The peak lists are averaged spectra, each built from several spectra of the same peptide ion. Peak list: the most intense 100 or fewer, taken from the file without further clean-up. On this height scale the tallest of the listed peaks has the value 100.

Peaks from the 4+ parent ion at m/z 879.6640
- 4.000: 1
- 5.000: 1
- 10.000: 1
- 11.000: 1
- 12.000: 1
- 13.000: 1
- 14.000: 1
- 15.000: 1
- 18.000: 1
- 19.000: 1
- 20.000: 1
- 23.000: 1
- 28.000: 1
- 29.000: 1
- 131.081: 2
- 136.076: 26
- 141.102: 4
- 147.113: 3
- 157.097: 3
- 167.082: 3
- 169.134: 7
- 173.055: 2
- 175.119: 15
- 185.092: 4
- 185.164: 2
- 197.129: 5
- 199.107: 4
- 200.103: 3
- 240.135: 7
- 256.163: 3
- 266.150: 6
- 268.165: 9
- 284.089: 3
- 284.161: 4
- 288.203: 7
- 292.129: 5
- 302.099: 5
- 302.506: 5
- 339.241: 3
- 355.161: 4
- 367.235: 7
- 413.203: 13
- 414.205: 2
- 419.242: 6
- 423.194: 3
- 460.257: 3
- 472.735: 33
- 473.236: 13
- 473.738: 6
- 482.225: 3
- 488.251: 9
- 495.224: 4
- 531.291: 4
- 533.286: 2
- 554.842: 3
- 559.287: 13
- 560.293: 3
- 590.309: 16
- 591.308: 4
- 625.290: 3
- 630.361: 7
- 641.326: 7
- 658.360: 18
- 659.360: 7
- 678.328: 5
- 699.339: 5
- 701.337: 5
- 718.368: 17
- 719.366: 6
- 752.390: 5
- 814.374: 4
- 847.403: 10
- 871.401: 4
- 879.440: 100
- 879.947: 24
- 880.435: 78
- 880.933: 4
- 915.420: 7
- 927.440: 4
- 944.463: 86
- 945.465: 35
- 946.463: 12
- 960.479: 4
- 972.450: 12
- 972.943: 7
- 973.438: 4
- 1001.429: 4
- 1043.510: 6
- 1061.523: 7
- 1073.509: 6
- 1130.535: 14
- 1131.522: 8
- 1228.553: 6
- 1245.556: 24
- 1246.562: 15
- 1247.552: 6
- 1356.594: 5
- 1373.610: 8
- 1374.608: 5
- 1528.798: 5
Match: AGYPVAVSSGATPAASNAPSVESAQN(deam)GEPEQGNMLR - secure
Modifications: deamidation on N26 | Molecular formula: C146H231N43O56S | Calculated mass: 3514.6271 Da | Bonds covered: 19 of 35 | Order not fixed by the main ion series: A1-Y3, P4-V5, S8-A11, P13-A18, P19-A24
Assigned peaks:
imm(Y): 136.076
int(PS-CO): 157.097
int(PS-H2O): 167.082
int(PV-CO): 169.134
int(N(deam)G): 173.055
y1: 175.119
int(PS): 185.092
int(PV): 197.129
int(TP): 199.107
int(AQ): 200.103
int(PAA): 240.135
int(PSV-H2O): 266.150
int(PVA): 268.165
int(N(deam)GE-H2O): 284.089
int(PSV): 284.161
y2: 288.203
b3: 292.129
int(N(deam)GE): 302.099
int(PEQ): 355.161
int(PVAV): 367.235
int(PSVE): 413.203
int(PSVE)+i: 414.205
y3: 419.242
a5: 460.257
y8(2+): 472.735
y8(2+)+i: 473.236
y8(2+)+2i: 473.738
b5: 488.251
a6: 531.291
y4: 533.286
b6: 559.287
b6+i: 560.293
y5: 590.309
y5+i: 591.308
a7: 630.361
b7: 658.360
b7+i: 659.360
y6-NH3: 701.337
y6: 718.368
y6+i: 719.366
y7: 847.403
y8-NH3: 927.440
y8: 944.463
y8+i: 945.465
y8+2i: 946.463
b11: 960.479
y18(2+): 972.450
y18(2+)+i: 972.943
y18(2+)+2i: 973.438
b12-H2O: 1043.510
b12: 1061.523
y9: 1073.509
y10: 1130.535
y10+i: 1131.522
y11: 1245.556
y11+i: 1246.562
y11+2i: 1247.552
y12-NH3: 1356.594
y12: 1373.610
y12+i: 1374.608

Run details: The material is from Escherichia coli. Fragmentation | HCD.